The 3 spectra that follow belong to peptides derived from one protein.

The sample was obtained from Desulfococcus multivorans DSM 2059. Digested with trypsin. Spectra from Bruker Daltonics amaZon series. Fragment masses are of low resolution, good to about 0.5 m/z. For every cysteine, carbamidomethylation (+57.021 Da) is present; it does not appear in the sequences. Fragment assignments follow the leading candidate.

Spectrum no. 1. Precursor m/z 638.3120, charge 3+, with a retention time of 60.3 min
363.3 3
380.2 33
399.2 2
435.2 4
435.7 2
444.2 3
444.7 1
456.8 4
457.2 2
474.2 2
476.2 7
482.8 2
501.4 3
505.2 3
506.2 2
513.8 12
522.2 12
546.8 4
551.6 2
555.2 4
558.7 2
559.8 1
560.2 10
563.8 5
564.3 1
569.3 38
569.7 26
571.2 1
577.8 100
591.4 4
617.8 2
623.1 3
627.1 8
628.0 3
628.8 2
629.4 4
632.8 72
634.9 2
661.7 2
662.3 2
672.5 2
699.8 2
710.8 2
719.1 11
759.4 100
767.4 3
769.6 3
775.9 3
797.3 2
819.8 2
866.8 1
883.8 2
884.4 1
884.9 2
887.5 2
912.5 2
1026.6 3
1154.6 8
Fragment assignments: 363.3 [y3] | 380.2 [y7^2] | 444.2 [y8^2] | 456.8 [b8^2] | 476.2 [y4] | 501.4 [y9^2] | 513.8 [b9^2] | 577.8 [b10^2] | 591.4 [y5] | 623.1 [y11^2] | 719.1 [b13^2] | 759.4 [y7] | 775.9 [b14^2] | 887.5 [y8] | 912.5 [b8] | 1026.6 [b9] | 1154.6 [b10]
Putative IDs:
1) VGFHEVQDNQPADISEK (0.99)

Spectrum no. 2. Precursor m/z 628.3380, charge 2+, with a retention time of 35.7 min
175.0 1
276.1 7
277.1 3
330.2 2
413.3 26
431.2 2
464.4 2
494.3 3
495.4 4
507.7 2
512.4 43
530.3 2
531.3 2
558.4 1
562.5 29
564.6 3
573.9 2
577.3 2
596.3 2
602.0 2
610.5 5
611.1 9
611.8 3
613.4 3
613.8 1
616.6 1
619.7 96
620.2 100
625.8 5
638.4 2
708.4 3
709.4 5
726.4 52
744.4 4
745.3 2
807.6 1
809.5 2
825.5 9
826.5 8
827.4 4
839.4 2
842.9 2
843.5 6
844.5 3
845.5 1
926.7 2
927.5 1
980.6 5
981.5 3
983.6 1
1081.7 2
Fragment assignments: 276.1 [y2] | 330.2 [b4] | 413.3 [y3] | 431.2 [b5] | 494.3 [y4-H2O] | 495.4 [y4-NH3] | 512.4 [y4] | 530.3 [b6] | 564.6 [y10^2] | 613.4 [b7-H2O] | 619.7 [precursor-H2O^2] | 620.2 [precursor-NH3^2] | 708.4 [y6-H2O] | 709.4 [y6-NH3] | 726.4 [y6] | 744.4 [b8] | 745.3 [b8 M+1] | 825.5 [y7] | 843.5 [b9] | 844.5 [b9 M+1] | 980.6 [b10] | 981.5 [b10 M+1]
Putative IDs:
1) GANSTVTIVHTR (0.99)

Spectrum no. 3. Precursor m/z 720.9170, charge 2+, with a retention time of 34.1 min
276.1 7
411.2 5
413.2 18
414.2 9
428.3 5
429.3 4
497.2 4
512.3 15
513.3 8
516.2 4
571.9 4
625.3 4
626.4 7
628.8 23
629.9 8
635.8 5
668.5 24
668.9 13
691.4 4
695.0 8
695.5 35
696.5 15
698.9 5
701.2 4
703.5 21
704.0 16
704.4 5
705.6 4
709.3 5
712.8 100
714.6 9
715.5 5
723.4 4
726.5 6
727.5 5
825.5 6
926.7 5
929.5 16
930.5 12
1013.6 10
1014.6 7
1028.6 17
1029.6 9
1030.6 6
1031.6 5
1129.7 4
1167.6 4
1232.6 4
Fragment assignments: 276.1 [y2] | 411.2 [b5-NH3] | 413.2 [y3] | 428.3 [b5] | 497.2 [b6-H2O] | 512.3 [y4] | 625.3 [y5] | 712.8 [precursor-NH3^2] | 726.5 [y6] | 825.5 [y7] | 926.7 [y8] | 929.5 [b10] | 930.5 [b10 M+1] | 1013.6 [y9] | 1014.6 [y9 M+1] | 1028.6 [b11] | 1029.6 [b11 M+1]
Putative IDs:
1) GKGANSTVTIVHTR (0.99)

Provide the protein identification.
Bifunctional protein FolD (folD, S7U6M3).

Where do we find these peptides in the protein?
VGFHEVQDNQPADISEK (61-77), GKGANSTVTIVHTR (185-198), GANSTVTIVHTR (187-198).

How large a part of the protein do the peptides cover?
Together they cover 31 out of 303 residues (10%).